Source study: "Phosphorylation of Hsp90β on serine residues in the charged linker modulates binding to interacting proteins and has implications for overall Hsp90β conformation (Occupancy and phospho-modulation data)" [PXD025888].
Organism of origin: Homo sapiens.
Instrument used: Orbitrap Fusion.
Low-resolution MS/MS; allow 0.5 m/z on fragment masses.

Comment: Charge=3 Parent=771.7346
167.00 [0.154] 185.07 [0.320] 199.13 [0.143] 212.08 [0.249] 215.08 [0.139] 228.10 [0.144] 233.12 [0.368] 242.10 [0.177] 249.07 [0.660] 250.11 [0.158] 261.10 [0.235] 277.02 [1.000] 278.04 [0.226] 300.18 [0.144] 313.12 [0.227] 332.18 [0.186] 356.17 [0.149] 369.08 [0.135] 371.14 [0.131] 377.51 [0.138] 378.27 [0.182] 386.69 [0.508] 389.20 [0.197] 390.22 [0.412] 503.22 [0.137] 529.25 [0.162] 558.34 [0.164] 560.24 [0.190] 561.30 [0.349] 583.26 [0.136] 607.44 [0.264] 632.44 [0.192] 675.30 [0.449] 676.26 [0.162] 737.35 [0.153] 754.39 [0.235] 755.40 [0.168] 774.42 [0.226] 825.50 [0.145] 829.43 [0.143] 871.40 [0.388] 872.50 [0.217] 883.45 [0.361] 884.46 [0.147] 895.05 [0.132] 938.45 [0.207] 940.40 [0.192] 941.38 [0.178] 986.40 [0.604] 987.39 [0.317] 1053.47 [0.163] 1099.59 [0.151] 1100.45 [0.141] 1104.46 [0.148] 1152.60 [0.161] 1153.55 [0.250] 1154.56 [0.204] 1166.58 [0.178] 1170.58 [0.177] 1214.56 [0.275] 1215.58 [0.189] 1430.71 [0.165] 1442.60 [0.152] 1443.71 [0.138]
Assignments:
277.02  b2
249.07  a2
986.40  y9
386.69  y7++
675.30  y6
390.22  b3
871.40  y8
883.45  b7
561.30  y5
185.07  y1
987.39  y9 isotope
1214.56  b10
1153.55  y11-NH3
754.39  y7-H2O
872.50  y8 isotope
1154.56  y11-NH3 isotope
389.20  y3
1215.58  b10 isotope
242.10  y2
1170.58  y11
1430.71  y13
676.26  y6 isotope
1152.60  y11-H2O
167.00  y1-H2O
1442.60  b12
1099.59  y10
884.46  b7 isotope
1443.71  b12 isotope
503.22  b4
371.14  y3-H2O
ID: FELLEK(+8)DPYALDVPNTAFGR(+10) [0.99]
Elemental formula: C94[13C]12H159N19[15N]6O32
Precursor mass error: +0.5 ppm
From protein: Melanoma inhibitory activity protein 2 (MIA2, Q96PC5)
Protein positions: 1103-1122
Protein's organism: Homo sapiens
Neutral mass: 2312.182 Da
Order not shown by the fragments: F1-E2, E5-D7, P8-Y9, T16-A17